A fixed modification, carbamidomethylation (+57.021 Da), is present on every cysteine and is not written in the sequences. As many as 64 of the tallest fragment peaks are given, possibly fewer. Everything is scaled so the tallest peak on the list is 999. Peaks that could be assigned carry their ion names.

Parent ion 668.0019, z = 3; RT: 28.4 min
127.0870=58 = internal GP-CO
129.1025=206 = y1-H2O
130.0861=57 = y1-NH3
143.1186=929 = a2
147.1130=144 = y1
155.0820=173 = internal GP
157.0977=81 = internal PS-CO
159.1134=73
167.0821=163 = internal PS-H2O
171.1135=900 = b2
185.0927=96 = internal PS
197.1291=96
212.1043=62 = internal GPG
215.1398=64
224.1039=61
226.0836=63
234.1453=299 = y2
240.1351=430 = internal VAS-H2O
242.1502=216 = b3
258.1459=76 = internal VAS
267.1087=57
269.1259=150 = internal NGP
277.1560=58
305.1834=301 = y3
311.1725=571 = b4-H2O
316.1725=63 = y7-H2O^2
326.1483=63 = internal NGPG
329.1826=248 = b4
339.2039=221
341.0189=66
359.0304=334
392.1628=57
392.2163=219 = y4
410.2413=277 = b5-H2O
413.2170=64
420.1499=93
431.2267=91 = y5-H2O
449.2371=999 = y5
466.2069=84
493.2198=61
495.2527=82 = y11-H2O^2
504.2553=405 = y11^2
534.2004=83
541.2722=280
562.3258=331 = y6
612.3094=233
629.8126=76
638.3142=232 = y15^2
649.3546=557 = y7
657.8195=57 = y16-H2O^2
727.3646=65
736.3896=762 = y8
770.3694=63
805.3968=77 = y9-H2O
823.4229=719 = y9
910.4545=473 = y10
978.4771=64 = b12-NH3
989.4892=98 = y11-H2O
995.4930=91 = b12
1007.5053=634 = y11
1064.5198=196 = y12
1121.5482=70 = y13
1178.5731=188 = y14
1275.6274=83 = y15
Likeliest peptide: AVASVQNGPGGGPSSSSIGSASK
Estimated confidence: confident, 99%
Calculated mass: 2000.9763 Da | Mass error: +3.8 ppm | Explained intensity: 84% | Taxon: Homo sapiens | Neutral mass: 2000.984 Da | Order taken from the database: A1-V2, V5-G8

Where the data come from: The sample comes from Homo sapiens. These are HCD spectra.